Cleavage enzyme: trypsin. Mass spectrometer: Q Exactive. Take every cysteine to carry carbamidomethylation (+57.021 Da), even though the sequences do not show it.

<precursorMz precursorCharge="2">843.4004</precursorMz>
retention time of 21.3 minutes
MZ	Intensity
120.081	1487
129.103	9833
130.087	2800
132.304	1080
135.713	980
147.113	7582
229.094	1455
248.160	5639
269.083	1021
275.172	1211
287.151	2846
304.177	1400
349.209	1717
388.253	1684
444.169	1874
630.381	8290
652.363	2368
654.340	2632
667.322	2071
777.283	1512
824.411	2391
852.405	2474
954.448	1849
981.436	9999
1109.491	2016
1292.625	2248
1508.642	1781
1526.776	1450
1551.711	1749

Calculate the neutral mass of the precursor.
The m/z less the proton mass (1.00728), all multiplied by 2, is 1684.786 Da.

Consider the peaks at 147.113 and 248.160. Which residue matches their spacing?
The spacing comes out at 101.047. That corresponds to threonine (T), residue mass 101.048.

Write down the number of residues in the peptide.
Residue count: 14.

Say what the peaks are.
imm(F) (120.081) | y1-H2O (129.103) | y1-NH3 (130.087) | y1 (147.113) | internal NN (229.094) | y2 (248.160) | b2-NH3 (287.151) | b2 (304.177) | y3 (349.209) | b5 (667.322) | a7 (824.411) | b7 (852.405) | b8 (981.436) | b9 (1109.491)

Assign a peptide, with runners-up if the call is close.
FREAYNAEQNNTTK, almost certain, 99%